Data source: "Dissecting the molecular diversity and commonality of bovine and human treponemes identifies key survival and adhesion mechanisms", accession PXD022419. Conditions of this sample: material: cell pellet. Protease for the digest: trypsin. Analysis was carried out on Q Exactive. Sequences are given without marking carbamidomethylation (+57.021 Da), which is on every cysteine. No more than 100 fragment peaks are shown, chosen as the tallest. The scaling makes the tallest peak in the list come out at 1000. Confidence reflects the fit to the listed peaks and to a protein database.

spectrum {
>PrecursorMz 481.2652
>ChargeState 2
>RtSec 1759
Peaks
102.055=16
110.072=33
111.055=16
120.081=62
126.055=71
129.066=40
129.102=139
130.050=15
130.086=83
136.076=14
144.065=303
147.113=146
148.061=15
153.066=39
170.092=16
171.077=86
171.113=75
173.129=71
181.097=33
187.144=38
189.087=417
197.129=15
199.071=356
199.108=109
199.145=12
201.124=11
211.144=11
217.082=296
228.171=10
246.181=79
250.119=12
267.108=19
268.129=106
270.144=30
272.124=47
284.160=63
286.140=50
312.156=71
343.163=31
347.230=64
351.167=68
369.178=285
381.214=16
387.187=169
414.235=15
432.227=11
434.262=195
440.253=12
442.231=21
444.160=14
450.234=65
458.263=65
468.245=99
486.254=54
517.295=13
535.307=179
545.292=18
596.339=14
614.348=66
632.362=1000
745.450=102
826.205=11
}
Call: DTLPTSTVK 0.99
Formula: C41H72N10O16
Calculated monoisotopic mass: 960.5128 Da
Precursor error: +3.2 ppm
Explained intensity: 70%
From protein: Large ribosomal subunit protein uL14 (rplN, A0A0B7H2R9)
Location: 45-53
Observed mass: 960.516 Da
Order not fixed by the main ion series: D1-T2
Annotated peaks:
* 147.113 = y1
* 246.181 = y2
* 347.230 = y3
* 434.262 = y4
* 535.307 = y5
* 632.362 = y6
* 745.450 = y7
* 217.082 = b2
* 129.102 = y1-H2O
* 130.086 = y1-NH3
* 228.171 = y2-H2O
* 517.295 = y5-H2O
* 614.348 = y6-H2O
* 199.071 = b2-H2O
* 312.156 = b3-H2O
* 189.087 = a2
* 171.113 = int. PT-CO
* 173.129 = int. TV-CO
* 181.097 = int. PT-H2O
* 199.108 = int. PT
* 201.124 = int. TV
* 211.144 = int. LP
* 268.129 = int. PTS-H2O
* 286.140 = int. PTS
* 387.187 = int. PTST
* 486.254 = int. PTSTV